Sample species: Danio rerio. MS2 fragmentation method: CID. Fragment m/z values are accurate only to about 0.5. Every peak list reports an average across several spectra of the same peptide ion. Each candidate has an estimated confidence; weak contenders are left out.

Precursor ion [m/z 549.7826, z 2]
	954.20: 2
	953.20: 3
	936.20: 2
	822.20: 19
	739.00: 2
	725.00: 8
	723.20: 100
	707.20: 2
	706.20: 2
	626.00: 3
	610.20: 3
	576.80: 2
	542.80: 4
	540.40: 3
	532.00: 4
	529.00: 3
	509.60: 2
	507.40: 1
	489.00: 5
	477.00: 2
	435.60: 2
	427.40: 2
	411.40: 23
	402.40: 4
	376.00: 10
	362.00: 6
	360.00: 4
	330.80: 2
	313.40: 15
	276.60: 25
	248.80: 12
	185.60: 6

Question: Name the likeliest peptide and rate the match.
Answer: FEVPHENVK (confident, 99%)

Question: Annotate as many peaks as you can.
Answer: 248.80: a2, 313.40: y5++, 360.00: y3, 362.00: y6++, 376.00: b3, 411.40: y7++, 489.00: y4, 610.20: b5, 626.00: y5, 723.20: y6, 739.00: b6, 822.20: y7

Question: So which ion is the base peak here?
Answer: m/z 723.20 corresponds to y6, i.e. the last 6 residues (PHENVK), charge 1+.

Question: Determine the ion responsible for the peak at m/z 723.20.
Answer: It is y6 at m/z 723.20: the last 6 residues (PHENVK), charge 1+.